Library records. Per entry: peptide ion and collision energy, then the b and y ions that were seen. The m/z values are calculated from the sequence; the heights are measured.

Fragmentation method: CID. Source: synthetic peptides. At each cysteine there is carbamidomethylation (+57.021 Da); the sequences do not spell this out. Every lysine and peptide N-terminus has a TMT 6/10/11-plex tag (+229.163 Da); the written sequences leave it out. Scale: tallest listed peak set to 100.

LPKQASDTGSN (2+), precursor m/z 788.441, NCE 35
> 343.2543/18.01 (b1+)
> 498.8340/6.00 (b5++)
> 542.3500/7.00 (b6++)
> 580.2209/1.00 (y6+)
> 599.8635/100.00 (b7++)
> 617.3173/4.00 (y10++)
> 650.3873/10.00 (b8++)
> 651.2580/2.00 (y7+)
> 678.8980/8.00 (b9++)
> 722.4140/33.01 (b10++)
> 779.3166/18.99 (y8+)
> 797.5649/2.00 (b3+)
> 925.6235/3.00 (b4+)
> 996.6606/4.00 (b5+)
> 1083.6926/2.00 (b6+)
> 1198.7196/2.00 (b7+)
> 1233.6273/24.00 (y10+)

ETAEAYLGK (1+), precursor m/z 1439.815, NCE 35
> 433.2972/13.00 (y2+)
> 460.2605/6.00 (b2+)
> 531.2976/10.00 (b3+)
> 546.3813/18.99 (y3+)
> 660.3402/47.00 (b4+)
> 709.4446/25.00 (y4+)
> 731.3773/64.01 (b5+)
> 780.4817/36.01 (y5+)
> 894.4406/100.00 (b6+)
> 909.5243/13.00 (y6+)
> 980.5614/15.00 (y7+)
> 1007.5247/73.00 (b7+)
> 1064.5461/30.00 (b8+)
> 1081.6091/52.98 (y8+)

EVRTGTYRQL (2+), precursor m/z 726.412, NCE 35
> 359.2128/12.00 (b1+)
> 416.2616/1.00 (y3+)
> 458.2812/3.00 (b2+)
> 497.7751/1.00 (y8++)
> 518.7849/1.00 (b7++)
> 547.3093/100.00 (y9++)
> 579.3250/6.00 (y4+)
> 596.8354/56.98 (b8++)
> 614.3823/7.00 (b3+)
> 660.8647/66.99 (b9++)
> 680.3726/3.00 (y5+)
> 737.3940/6.00 (y6+)
> 772.4515/1.00 (b5+)
> 838.4418/13.00 (y7+)
> 873.4991/1.00 (b6+)
> 994.5428/2.00 (y8+)
> 1036.5625/3.00 (b7+)
> 1093.6113/9.00 (y9+)

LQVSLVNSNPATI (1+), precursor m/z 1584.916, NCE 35
> 471.3128/19.59 (b2+)
> 570.3813/31.96 (b3+)
> 657.4133/32.98 (b4+)
> 770.4974/57.71 (b5+)
> 815.4258/1.03 (y8+)
> 869.5658/82.47 (b6+)
> 983.6087/40.21 (b7+)
> 1015.5419/2.06 (y10+)
> 1070.6407/22.68 (b8+)
> 1184.6836/100.00 (b9+)
> 1242.6688/2.06 (y12+)
> 1281.7365/5.15 (b10+)
> 1352.7736/12.37 (b11+)
> 1453.8212/8.25 (b12+)

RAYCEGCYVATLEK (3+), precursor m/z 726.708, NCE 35
> 376.2757/15.00 (y1+)
> 386.2713/1.00 (b1+)
> 455.2261/6.00 (b5++)
> 483.7369/2.00 (b6++)
> 505.3183/30.00 (y2+)
> 563.7522/12.00 (b7++)
> 618.4024/21.00 (y3+)
> 620.3718/2.00 (b3+)
> 645.2839/22.00 (b8++)
> 694.8181/100.00 (b9++)
> 699.8605/2.00 (y10++)
> 719.4501/25.00 (y4+)
> 730.3366/3.00 (b10++)
> 779.8758/1.00 (y11++)
> 780.8605/26.00 (b11++)
> 790.4872/28.00 (y5+)
> 837.4025/14.00 (b12++)
> 889.5556/5.00 (y6+)
> 901.9238/16.00 (b13++)
> 909.4450/1.00 (b5+)
> 966.4665/2.00 (b6+)
> 1052.6189/1.00 (y7+)
> 1126.4971/2.00 (b7+)
> 1269.6710/2.00 (y9+)
> 1289.5604/4.00 (b8+)
> 1388.6289/3.00 (b9+)
> 1459.6660/1.00 (b10+)

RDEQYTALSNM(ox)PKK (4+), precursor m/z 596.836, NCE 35
> 251.1528/33.33 (b2++)
> 315.6741/50.00 (b3++)
> 376.2757/16.66 (y1+)
> 415.7968/100.00 (y3++)
> 489.3145/33.33 (y4++)
> 511.7589/33.33 (b6++)
> 547.2774/50.00 (b7++)
> 603.8195/33.33 (b8++)
> 646.3940/33.33 (y7++)
> 647.3354/50.00 (b9++)
> 681.9126/33.33 (y8++)
> 704.3569/33.33 (b10++)
> 732.4365/33.33 (y9++)
> 777.8746/33.33 (b11++)
> 942.5187/16.66 (y12++)

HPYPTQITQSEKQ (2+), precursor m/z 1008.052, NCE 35
> 367.2291/37.01 (b1+)
> 464.2819/2.00 (b2+)
> 504.3343/12.00 (y2+)
> 627.3452/22.00 (b3+)
> 633.3769/6.00 (y3+)
> 694.8828/14.00 (y10++)
> 720.4089/16.00 (y4+)
> 776.4144/3.00 (y11++)
> 825.4457/25.00 (b5+)
> 848.4675/7.00 (y5+)
> 935.0172/41.99 (b12++)
> 949.5152/27.00 (y6+)
> 953.5042/7.00 (b6+)
> 1062.5992/12.00 (y7+)
> 1066.5883/7.00 (b7+)
> 1167.6360/1.00 (b8+)
> 1190.6578/6.00 (y8+)
> 1291.7056/3.00 (y9+)
> 1295.6946/5.00 (b9+)
> 1388.7583/50.98 (y10+)
> 1511.7692/7.00 (b11+)
> 1551.8217/4.00 (y11+)
> 1648.8744/100.00 (y12+)

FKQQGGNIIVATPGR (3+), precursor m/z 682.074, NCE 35
> 329.1932/11.00 (y3+)
> 367.7519/9.00 (b2++)
> 377.2386/4.00 (b1+)
> 413.7609/2.00 (y8++)
> 430.2408/9.00 (y4+)
> 431.7812/15.00 (b3++)
> 495.8105/29.00 (b4++)
> 501.2780/21.00 (y5+)
> 524.3212/13.00 (b5++)
> 552.8319/12.00 (b6++)
> 600.3464/48.00 (y6+)
> 609.8534/79.00 (b7++)
> 655.8624/2.00 (y13++)
> 666.3954/100.00 (b8++)
> 713.4304/45.00 (y7+)
> 722.9374/58.01 (b9++)
> 734.4965/2.00 (b2+)
> 772.4717/56.98 (b10++)
> 807.9902/22.00 (b11++)
> 826.5145/10.00 (y8+)
> 834.4913/20.00 (y14++)
> 858.5141/23.00 (b12++)
> 862.5551/3.00 (b3+)
> 935.5512/17.00 (b14++)
> 940.5574/4.00 (y9+)
> 990.6136/2.00 (b4+)
> 997.5789/5.00 (y10+)
> 1047.6351/1.00 (b5+)
> 1054.6003/13.00 (y11+)
> 1104.6566/2.00 (b6+)
> 1182.6589/3.00 (y12+)
> 1218.6996/1.00 (b7+)
> 1310.7175/2.00 (y13+)
> 1331.7836/2.00 (b8+)

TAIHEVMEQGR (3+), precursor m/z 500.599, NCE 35
> 232.1404/2.00 (y2+)
> 310.6447/2.00 (y5++)
> 326.7026/47.00 (b4++)
> 360.1990/10.00 (y3+)
> 391.2239/100.00 (b5++)
> 402.2550/5.00 (b2+)
> 424.7002/1.00 (y7++)
> 440.7581/56.98 (b6++)
> 489.2416/18.01 (y4+)
> 493.2296/8.00 (y8++)
> 506.2784/3.00 (b7++)
> 515.3391/38.99 (b3+)
> 570.7997/10.00 (b8++)
> 585.2902/1.00 (y10++)
> 620.2820/37.99 (y5+)
> 634.8290/2.00 (b9++)
> 652.3979/13.00 (b4+)
> 663.3397/2.00 (b10++)
> 719.3505/34.01 (y6+)
> 781.4406/1.00 (b5+)
> 848.3931/21.00 (y7+)

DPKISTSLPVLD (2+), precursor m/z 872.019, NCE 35
> 345.1971/9.00 (b1+)
> 346.1973/3.00 (y3+)
> 442.2499/3.00 (b2+)
> 443.2500/8.00 (y4+)
> 550.8394/3.00 (b6++)
> 556.3341/3.00 (y5+)
> 594.3555/16.00 (b7++)
> 643.3661/3.00 (y6+)
> 650.8975/43.99 (b8++)
> 699.4238/26.00 (b9++)
> 744.4138/3.00 (y7+)
> 748.9581/62.01 (b10++)
> 799.5078/5.00 (b3+)
> 805.5001/100.00 (b11++)
> 831.4458/7.00 (y8+)
> 912.5919/3.00 (b4+)
> 999.6239/2.00 (b5+)
> 1100.6716/1.00 (b6+)
> 1187.7036/4.00 (b7+)
> 1300.7877/14.00 (b8+)
> 1301.7878/7.00 (y10+)
> 1397.8405/2.00 (b9+)
> 1398.8406/11.00 (y11+)
> 1496.9088/1.00 (b10+)